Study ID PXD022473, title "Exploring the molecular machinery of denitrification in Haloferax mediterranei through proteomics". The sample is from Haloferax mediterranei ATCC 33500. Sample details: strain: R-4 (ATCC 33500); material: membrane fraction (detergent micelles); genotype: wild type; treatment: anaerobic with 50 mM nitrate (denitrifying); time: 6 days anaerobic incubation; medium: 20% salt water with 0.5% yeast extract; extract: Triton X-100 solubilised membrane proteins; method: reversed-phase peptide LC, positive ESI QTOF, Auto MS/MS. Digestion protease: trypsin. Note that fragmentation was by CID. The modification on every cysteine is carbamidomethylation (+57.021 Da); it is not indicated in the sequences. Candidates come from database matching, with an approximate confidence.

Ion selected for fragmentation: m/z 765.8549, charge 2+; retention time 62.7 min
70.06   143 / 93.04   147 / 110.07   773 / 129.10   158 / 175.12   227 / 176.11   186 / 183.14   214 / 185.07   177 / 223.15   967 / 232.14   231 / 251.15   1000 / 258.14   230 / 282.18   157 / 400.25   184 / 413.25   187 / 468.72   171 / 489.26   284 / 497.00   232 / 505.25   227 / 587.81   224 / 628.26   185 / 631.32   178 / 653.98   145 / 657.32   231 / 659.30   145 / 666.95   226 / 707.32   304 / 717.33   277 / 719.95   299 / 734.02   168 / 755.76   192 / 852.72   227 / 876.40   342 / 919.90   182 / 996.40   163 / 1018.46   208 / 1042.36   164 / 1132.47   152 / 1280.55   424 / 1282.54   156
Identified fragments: {"251.15": "b2", "223.15": "a2", "110.07": "Imm-H", "1280.55": "y11", "717.33": "y6", "232.14": "y2", "505.25": "y4", "175.12": "y1", "1018.46": "y9", "628.26": "b5", "70.06": "Imm-P"}
ID: HIDFDSVPDLCGR, confident
Mods: only the fixed ones | Share of listed intensity explained: 44% | Cleavages seen: 7 of 12 | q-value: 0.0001 | From protein: Patatin (rssA, I3RBH0) | Neutral mass: 1529.695 Da | Stretches of unproven order: H1-I2, D3-F4, S6-V7, P8-D9, L10-C11